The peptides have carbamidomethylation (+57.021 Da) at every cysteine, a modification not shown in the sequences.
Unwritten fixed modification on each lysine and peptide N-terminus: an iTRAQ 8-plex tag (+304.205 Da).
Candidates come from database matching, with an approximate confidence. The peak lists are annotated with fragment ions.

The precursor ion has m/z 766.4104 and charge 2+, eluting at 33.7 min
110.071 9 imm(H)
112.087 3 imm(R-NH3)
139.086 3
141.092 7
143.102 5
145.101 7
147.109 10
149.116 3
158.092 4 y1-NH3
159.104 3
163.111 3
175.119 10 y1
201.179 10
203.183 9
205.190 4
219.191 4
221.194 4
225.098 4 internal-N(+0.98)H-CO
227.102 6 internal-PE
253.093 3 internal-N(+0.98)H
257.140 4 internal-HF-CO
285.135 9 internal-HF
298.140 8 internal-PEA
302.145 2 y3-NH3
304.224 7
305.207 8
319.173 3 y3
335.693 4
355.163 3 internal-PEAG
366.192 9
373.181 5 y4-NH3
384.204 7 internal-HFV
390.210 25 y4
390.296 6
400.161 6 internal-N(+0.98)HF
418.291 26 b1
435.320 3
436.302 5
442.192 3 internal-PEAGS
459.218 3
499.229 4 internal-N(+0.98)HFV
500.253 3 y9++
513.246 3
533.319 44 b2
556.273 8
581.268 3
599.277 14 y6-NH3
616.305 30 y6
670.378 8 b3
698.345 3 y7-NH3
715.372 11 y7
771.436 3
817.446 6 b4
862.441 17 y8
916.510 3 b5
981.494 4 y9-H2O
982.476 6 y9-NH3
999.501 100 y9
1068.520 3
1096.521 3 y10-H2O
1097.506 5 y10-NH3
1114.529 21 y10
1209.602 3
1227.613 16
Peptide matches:
#1 LN(+0.98)HFVPEAGSR [secure, 99%]
Molecular formula: C61[13C]7H106N19[15N]O20
Theoretical neutral mass: 1530.8097 Da
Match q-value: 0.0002
Observed mass: 1530.806 Da

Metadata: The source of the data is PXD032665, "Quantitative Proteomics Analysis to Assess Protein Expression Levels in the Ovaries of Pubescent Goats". The sample under study is from Capra hircus. Recorded for this sample: strain: Anhui white goat; material: ovary; itraq mix: prepubertal and pubertal ovaries. The peptides result from digestion with trypsin. Instrument: Q Exactive HF.